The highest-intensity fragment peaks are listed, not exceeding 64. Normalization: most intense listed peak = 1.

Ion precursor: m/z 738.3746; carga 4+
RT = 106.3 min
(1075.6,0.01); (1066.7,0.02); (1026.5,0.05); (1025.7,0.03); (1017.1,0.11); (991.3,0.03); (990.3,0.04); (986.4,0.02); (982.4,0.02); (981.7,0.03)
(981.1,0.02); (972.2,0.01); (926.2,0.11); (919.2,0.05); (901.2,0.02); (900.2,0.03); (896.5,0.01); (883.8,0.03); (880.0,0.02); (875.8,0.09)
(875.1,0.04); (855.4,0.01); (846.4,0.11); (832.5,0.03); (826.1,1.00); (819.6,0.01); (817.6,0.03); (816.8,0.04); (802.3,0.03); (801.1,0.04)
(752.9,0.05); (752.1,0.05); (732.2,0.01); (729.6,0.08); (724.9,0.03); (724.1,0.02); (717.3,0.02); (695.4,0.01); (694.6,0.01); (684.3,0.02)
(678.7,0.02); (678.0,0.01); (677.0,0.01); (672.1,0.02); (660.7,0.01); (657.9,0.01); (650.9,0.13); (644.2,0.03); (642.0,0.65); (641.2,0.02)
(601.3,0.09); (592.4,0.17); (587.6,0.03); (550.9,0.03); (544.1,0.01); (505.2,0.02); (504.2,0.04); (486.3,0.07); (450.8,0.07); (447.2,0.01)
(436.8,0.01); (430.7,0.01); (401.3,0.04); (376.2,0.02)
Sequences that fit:
1) [+229.1629]-WQQEVAETVFDTINAETDRLEAR (confident, 99%)
PTMs: a TMT 6/10/11-plex tag on the N-terminus | Calculated mass: 2949.4671 Da | Error: +0.7 ppm | Bonds covered: 4 of 22 | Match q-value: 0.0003 | Organism: Mus musculus
Fragment assignments:
601.3: b8^2
650.9: b9^2
826.1: y14^2
832.5: b12^2
875.8: y15^2
926.2: y16^2
1017.1: y18-H2O^2

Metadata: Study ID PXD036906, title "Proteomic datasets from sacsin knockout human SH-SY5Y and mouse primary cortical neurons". Organism of origin: Mus musculus. The digest was prepared with trypsin. Which fragmentation method? CID. Fragment m/z values are accurate only to about 0.5.